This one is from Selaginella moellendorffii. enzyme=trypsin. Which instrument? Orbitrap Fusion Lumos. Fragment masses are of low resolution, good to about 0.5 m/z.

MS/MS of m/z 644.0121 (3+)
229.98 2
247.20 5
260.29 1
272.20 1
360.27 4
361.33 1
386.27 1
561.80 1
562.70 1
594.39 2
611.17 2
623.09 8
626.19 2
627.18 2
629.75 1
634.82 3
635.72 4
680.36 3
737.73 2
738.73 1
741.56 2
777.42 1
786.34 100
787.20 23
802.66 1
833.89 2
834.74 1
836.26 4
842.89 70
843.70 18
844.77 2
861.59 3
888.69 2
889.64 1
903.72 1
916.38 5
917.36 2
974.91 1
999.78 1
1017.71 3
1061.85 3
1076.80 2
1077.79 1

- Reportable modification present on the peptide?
  Yes, it carries oxidation on M2.

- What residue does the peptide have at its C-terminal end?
  It is lysine (K).

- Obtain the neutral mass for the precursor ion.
  Using (m/z − 1.00728) × 3, the mass is 1929.014 Da.

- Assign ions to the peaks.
  - y11++, 623.09
- y12++, 680.36
- y14++, 786.34
- y15++, 842.89
- y16++, 916.38
- y16+++, 611.17
- b2, 247.20
- b3, 360.27
- b15++, 836.26
- b3 isotope, 361.33

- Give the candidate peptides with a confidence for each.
  VM[+15.9949]IPDNVEVDKITAELK (secure)

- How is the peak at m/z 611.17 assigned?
  It is y16+++ at m/z 611.17: the last 16 residues (MIPDNVEVDKITAELK), charge 3+.